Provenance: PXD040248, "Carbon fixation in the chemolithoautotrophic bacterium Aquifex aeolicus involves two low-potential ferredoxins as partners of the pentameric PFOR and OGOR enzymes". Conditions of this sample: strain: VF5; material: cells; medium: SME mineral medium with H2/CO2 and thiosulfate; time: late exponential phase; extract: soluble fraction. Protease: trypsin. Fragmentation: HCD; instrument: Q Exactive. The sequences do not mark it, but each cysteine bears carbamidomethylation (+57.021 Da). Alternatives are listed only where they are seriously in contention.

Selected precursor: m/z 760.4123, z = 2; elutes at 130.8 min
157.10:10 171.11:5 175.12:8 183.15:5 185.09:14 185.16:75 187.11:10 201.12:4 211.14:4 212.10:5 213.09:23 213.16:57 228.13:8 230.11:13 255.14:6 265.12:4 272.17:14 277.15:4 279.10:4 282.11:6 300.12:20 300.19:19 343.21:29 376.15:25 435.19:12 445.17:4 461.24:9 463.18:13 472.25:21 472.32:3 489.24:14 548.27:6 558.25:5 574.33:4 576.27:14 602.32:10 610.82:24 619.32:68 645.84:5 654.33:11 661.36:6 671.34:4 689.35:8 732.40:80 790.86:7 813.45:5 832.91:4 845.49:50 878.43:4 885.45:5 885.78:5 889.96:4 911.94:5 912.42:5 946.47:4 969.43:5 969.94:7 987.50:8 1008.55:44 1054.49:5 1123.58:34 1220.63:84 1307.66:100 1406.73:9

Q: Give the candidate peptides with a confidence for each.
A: IVSPDYLLFEAPR
Confidence: very high, 99%

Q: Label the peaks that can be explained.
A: {"internal SP-CO": 157.10, "y1": 175.12, "internal SP": 185.09, "a2": 185.16, "internal VS": 187.11, "internal PD": 213.09, "b2": 213.16, "y2-NH3": 255.14, "y2": 272.17, "internal YL": 277.15, "internal DY": 279.10, "internal SPD-H2O": 282.11, "internal SPD": 300.12, "b3": 300.19, "y3": 343.21, "internal PDY": 376.15, "internal LFEA": 461.24, "internal SPDY": 463.18, "y4": 472.25, "internal PDYL": 489.24, "internal PDYLL": 602.32, "y10++": 610.82, "y5": 619.32, "y11++": 654.33, "y6": 732.40, "y7": 845.49, "y8": 1008.55, "y9": 1123.58, "y10": 1220.63, "y11": 1307.66, "y12": 1406.73}

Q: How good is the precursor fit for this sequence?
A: By calculation the m/z is 760.4114, which means an error of +1.2 ppm.

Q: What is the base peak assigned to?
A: The signal at m/z 1307.66 corresponds to y11, namely the last 11 residues (SPDYLLFEAPR), charge 1+.